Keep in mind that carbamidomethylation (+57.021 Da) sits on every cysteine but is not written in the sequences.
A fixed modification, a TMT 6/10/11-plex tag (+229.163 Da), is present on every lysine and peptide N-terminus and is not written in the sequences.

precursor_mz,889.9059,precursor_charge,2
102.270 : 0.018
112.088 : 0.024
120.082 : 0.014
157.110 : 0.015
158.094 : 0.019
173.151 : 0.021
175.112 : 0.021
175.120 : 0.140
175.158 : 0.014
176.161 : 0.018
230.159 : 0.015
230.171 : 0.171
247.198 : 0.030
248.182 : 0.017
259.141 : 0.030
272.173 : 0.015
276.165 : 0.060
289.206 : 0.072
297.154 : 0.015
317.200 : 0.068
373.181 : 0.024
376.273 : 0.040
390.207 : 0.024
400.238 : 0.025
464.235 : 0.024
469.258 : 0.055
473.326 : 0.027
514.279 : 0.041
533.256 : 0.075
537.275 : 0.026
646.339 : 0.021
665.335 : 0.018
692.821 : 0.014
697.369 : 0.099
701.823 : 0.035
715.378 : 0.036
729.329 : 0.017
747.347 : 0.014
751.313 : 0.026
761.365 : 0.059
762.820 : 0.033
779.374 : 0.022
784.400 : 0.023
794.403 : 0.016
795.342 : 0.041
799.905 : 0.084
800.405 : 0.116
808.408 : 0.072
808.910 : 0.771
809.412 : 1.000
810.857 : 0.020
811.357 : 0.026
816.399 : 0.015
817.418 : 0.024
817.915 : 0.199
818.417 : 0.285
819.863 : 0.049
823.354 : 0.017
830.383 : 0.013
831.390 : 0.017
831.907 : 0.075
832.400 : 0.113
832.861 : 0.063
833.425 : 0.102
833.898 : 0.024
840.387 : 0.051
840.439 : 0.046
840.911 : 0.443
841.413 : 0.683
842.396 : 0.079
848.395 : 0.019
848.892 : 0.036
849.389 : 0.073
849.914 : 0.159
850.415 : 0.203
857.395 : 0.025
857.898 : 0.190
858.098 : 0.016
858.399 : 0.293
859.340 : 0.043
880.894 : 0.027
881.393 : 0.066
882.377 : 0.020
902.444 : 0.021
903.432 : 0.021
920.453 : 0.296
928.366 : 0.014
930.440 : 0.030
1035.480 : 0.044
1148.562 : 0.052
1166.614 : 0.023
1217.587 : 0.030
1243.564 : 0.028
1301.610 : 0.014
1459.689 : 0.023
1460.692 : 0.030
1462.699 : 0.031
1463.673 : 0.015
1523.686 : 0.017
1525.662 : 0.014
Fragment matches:
175.120: y1 +R
276.165: y2 +T
390.207: y3 +N
537.275: y4 +F
665.335: y5 +Q
833.425: y7 +PA
920.453: y8 +S
1035.480: y9 +D
1148.562: y10 +L
317.200: b1 +S
464.235: b2 +M(ox)
859.340: b5 +S(ph)LD
158.094: y1-NH3
259.141: y2-NH3
373.181: y3-NH3
816.399: y7-NH3
902.444: y8-H2O
903.432: y8-NH3
1217.587: y11-H3PO4
400.238: b2-CH4SO
533.256: b3-H3PO4
646.339: b4-H3PO4
761.365: b5-H3PO4
795.342: b5-CH4SO
848.395: b6-H3PO4
882.377: b6-CH4SO
928.366: b6-H2O
289.206: a1
840.911: p-H3PO4++
857.898: p-CH4SO++
880.894: p-H2O++
297.154: int(PAQ)
120.082: imm. F
841.413: p-H3PO4++ isotope
858.399: p-CH4SO++ isotope
ID: SM(ox)S(ph)LDSPAQFNTR, 99%
Bonds covered: 11 of 12
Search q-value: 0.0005
From protein: Ubiquitin carboxyl-terminal hydrolase 8 isoform X1 (usp8, A0AC58HW33)
Species: Danio rerio
Neutral mass: 1777.797 Da

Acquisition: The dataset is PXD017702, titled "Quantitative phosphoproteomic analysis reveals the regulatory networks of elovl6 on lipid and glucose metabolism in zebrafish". Source species: Danio rerio. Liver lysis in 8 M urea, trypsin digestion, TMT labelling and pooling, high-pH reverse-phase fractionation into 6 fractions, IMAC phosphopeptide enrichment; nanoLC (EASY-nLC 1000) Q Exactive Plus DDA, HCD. Conditions of this sample: material: liver; extract: IMAC phosphopeptide enrichment; tmt mix: wild type and elovl6 knockout livers. The peptides come from proteins digested with trypsin. Spectra from Q Exactive Plus, fragmentation method HCD.